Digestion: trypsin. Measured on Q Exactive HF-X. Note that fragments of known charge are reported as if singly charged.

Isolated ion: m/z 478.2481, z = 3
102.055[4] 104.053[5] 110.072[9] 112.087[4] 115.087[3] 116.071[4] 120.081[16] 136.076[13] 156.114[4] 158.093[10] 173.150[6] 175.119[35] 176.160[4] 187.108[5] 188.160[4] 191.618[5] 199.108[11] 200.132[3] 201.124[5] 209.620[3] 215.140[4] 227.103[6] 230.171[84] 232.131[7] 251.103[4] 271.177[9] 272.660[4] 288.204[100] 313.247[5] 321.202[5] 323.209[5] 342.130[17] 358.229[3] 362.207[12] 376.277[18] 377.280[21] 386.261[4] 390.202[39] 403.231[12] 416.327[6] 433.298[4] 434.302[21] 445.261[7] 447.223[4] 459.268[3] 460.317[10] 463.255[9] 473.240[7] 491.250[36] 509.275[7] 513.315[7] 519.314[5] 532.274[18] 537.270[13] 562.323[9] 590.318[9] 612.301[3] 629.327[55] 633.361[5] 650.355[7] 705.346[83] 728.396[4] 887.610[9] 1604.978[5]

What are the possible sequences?
[TMT6plex]-C[Carbamidomethyl]TVDVPEDLR
P(correct): 99%

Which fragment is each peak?
288.204,y2
230.171,cleaved tag
705.346,b4
629.327,y5
390.202,b1
491.250,b2
175.119,y1
532.274,y4
342.130,int(PED)
403.231,y3
362.207,a1
199.108,int(PE-CO)
158.093,y1-NH3
463.255,a2
590.318,b3
562.323,a3
271.177,y2-NH3
473.240,b2-H2O
227.103,int(PE)
201.124,int(TV)
102.055,Imm-E
112.087,Imm-R-NH3
728.396,y6
612.301,y5-NH3

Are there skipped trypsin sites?
Missed sites: 0.

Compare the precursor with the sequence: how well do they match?
Taking 478.2483 as the calculated m/z, the error equals -0.4 ppm.

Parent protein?
RNA-binding protein FXR1 (FXR1, P51114), residues 129 to 138.